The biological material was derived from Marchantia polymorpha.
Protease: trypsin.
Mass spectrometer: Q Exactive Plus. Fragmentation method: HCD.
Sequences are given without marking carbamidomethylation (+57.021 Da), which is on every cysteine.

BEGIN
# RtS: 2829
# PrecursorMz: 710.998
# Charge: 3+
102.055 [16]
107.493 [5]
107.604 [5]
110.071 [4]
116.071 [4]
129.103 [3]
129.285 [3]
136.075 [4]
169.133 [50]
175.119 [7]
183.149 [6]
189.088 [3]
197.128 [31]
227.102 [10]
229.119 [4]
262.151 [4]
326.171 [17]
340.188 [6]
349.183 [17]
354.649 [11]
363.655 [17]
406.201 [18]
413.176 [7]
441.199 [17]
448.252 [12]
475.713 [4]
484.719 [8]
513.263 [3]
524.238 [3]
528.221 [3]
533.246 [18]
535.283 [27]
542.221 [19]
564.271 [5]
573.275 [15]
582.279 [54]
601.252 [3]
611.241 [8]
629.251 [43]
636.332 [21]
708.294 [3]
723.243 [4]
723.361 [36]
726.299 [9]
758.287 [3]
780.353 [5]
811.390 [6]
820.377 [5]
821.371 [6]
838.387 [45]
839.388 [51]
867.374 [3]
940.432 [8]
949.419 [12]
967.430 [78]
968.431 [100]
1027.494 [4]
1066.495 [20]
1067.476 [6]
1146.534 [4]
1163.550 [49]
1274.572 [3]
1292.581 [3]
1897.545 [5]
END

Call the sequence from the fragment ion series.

With a charge of 3+, the precursor at m/z 710.998 amounts to 2129.972 Da as a neutral molecule.

y-ion series, C-terminus onward, starting at 19.018 (water plus a proton):
y1 175.119: +156.101 = R
y2 262.151: +87.032 = S
y3 349.183: +87.032 = S
y4 448.252: +99.069 = V
y5 535.283: +87.031 = S
y6 636.332: +101.049 = T
y7 723.361: +87.029 = S
y8 838.387: +115.026 = D
y9 967.430: +129.043 = E
y10 1066.495: +99.065 = V
y11 1163.550: +97.055 = P
y12 1292.581: +129.031 = E
What remains between the final y ion and the whole peptide (MH+)? 838.40 = a gap (residues unknown)

Reading from the N-terminal end, the b series starts at a proton (1.007):
b2 189.088: +188.081 = a gap, perhaps G + M, or S + T
b4 413.176: +224.088 = a gap, perhaps H + S
b5 542.221: +129.045 = E
b6 629.251: +87.030 = S
b7 726.299: +97.048 = P
b8 839.388: +113.089 = L/I
b9 968.431: +129.043 = E

Combined: <188.081><224.088>ESPLEPVEDSTSVSSR. These steps give only the mass of each gap. L = Leu or Ile.

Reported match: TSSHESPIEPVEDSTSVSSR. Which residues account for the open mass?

- TS: calculated 188.080, observed 188.081
- SH: calculated 224.091, observed 224.088
Calculated mass 2129.971 Da; observed 2129.972 Da.

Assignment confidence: 99%
Peak labels: E immonium (102.06), H immonium (110.07), int(PV-CO) (169.13), y1 (175.12), b2 (189.09), int(PV) (197.13), int(EP) (227.10), int(VE) (229.12), y2 (262.15), int(EPV) (326.17), int(PIE) (340.19), y3 (349.18), b7-H2O++ (354.65), b7++ (363.66), b4 (413.18), int(PVED) (441.20), y4 (448.25), b9-H2O++ (475.71), b9++ (484.72), b10-H2O++ (524.24), b10++ (533.25), y5 (535.28), b5 (542.22), y11-H2O++ (573.28), y11++ (582.28), a6 (601.25), b6-H2O (611.24), b6 (629.25), y6 (636.33), b7-H2O (708.29), y7 (723.36), b7 (726.30), a8 (811.39), y8-H2O (820.38), b8-H2O (821.37), y8 (838.39), b8 (839.39), a9 (940.43), y9-H2O (949.42), y9 (967.43), b9 (968.43), y10 (1066.50), b11-H2O (1146.53), y11 (1163.55), y12-H2O (1274.57), y12 (1292.58)